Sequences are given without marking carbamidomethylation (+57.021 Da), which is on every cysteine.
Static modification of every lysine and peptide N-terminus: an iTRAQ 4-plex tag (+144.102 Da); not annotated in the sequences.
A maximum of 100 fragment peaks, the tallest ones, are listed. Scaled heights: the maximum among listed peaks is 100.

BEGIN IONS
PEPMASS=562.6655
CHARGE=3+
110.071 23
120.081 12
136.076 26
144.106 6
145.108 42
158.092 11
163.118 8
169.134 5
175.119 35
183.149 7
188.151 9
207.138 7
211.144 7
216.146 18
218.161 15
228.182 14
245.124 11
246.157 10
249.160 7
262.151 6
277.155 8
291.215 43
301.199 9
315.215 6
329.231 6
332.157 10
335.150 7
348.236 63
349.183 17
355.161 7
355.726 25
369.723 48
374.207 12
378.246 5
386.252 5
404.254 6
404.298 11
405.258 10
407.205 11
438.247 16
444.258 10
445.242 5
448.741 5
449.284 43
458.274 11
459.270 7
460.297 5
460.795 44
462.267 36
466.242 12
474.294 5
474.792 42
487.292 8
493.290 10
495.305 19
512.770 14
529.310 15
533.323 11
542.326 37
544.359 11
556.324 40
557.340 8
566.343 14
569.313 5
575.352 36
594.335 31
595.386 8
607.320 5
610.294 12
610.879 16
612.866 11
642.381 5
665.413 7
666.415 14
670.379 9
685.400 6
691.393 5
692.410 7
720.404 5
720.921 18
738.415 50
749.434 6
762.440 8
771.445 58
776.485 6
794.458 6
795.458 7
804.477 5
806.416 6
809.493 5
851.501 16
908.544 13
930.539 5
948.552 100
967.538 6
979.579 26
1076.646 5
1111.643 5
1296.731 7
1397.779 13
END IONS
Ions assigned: 948.552 -> y8+, 738.415 -> y6+, 369.723 -> b4++, 474.792 -> b6++, 145.108 -> whole tag, 556.324 -> b7++, 462.267 -> y4+, 575.352 -> y5+, 175.119 -> y1+, 136.076 -> immonium Y, 720.921 -> y11++, 349.183 -> y3+, 610.879 -> y9++, 851.501 -> y7+, 438.247 -> a3+, 218.161 -> a1+, 466.242 -> b3+, 374.207 -> int(PLY), 158.092 -> y1-NH3+, 612.866 -> b8++, 533.323 -> int(YKP), 245.124 -> y2-NH3+, 493.290 -> int(GYK), 332.157 -> y3-NH3+, 246.157 -> b1+, 444.258 -> y4-H2O+, 557.340 -> y5-H2O+, 487.292 -> int(PLYI), 692.410 -> y10++, 262.151 -> y2+, 930.539 -> y8-H2O+, 720.404 -> y6-H2O+, 445.242 -> y4-NH3+, 1111.643 -> b7+
Peptide call: TGYKPLYILSSR
Conf.: 0.99
Molecular formula: C73[13C]6H128N18[15N]2O20 | Theoretical neutral mass: 1684.9756 Da | Precursor mass error: -0.5 ppm | Explained intensity: 45% | Bonds covered: 11 of 11 | Protein match: Glucosidase 2 subunit beta (Prkcsh, O08795) | Location: 80-91 | Species: Mus musculus | Residues whose order the peaks leave open: none

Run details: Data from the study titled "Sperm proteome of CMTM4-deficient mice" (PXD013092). The sample was taken from Mus musculus. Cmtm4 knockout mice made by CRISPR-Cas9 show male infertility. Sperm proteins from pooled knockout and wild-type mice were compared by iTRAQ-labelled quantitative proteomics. Conditions of this sample: material: sperm; itraq mix: Cmtm4 knockout and wild type. Cleaved with trypsin. MS/MS acquired on Q Exactive.